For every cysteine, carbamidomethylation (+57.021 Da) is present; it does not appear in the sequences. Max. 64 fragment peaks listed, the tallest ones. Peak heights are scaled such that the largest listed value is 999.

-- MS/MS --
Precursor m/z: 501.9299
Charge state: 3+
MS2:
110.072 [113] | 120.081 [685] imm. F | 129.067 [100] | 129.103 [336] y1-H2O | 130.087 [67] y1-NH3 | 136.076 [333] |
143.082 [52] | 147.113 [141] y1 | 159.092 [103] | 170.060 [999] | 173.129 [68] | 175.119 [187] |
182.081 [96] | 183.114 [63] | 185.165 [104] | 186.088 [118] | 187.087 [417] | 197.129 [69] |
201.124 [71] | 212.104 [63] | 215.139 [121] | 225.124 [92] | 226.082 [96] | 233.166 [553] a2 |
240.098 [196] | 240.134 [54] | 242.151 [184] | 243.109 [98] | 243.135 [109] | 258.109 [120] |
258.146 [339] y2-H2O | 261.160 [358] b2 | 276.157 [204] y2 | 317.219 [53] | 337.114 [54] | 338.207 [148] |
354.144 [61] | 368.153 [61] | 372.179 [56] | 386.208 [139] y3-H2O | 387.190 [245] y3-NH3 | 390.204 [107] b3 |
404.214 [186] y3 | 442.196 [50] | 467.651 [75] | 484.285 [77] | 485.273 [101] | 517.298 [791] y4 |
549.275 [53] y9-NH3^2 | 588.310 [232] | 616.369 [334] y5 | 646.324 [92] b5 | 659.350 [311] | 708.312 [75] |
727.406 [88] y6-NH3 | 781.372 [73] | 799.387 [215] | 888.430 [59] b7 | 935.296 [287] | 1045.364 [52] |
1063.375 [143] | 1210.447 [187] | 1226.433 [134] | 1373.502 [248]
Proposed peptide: FLEQQNQVLQT(fo)K
Confidence: strong, 90%
Runners-up: none close
Modified residues: formylation on T11
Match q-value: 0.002
Order not shown by the fragments: F1-L2, N6-Q7

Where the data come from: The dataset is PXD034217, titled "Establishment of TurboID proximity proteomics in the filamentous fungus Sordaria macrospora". The sample originates from Sordaria macrospora. The peptides come from proteins digested with trypsin. The experiment used Q Exactive HF as its mass spectrometer. Processing: isotope clusters collapsed and converted to charge 1; other peaks left as measured.